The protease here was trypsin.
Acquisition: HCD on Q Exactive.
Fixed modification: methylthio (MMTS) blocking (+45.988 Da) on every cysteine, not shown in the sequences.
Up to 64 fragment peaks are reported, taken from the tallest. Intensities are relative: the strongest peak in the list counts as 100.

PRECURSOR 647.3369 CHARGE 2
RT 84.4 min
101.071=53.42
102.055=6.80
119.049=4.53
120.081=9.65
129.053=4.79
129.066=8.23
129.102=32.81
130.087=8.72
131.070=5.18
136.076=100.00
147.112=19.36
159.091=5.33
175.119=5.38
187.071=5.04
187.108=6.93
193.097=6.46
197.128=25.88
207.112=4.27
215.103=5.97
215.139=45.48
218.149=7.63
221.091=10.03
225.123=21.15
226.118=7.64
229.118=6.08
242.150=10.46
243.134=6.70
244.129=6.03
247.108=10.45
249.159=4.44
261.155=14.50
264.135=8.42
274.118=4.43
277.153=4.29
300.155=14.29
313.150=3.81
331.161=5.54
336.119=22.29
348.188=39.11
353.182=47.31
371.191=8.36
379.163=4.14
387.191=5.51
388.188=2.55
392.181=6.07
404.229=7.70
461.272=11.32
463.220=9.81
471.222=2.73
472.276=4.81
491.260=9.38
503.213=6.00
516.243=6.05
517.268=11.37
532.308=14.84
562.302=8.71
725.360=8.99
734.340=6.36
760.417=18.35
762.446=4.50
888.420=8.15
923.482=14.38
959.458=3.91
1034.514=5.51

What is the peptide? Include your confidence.
ELQYIDAISNK
Match confidence: 0.99
Other candidates: none

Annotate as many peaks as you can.
imm Q 101.071, a1 102.055, y1-H2O 129.102, y1-NH3 130.087, imm Y 136.076, y1 147.112, internal-DA 187.071, a2 215.139, b2-H2O 225.123, internal-ID 229.118, internal-LQ 242.150, b2 243.134, y2-NH3 244.129, internal-YI-CO 249.159, y2 261.155, internal-YI 277.153, internal-IDA 300.155, y3-NH3 331.161, y3 348.188, b3-H2O 353.182, b3 371.191, internal-YID 392.181, y4 461.272, internal-YIDA 463.220, b4-H2O 516.243, y9-H2O(2+) 517.268, y5 532.308, y7 760.417, y8 923.482, y9-NH3 1034.514

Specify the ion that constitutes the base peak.
The identity of the m/z 136.076 peak is imm Y: the immonium ion of tyrosine.

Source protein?
BAR/IMD domain-containing adapter protein 2 (BAIAP2, Q9UQB8), residues 161 to 171.

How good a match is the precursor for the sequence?
Calculated m/z: 647.3379; error: -1.5 ppm.

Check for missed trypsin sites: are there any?
Zero.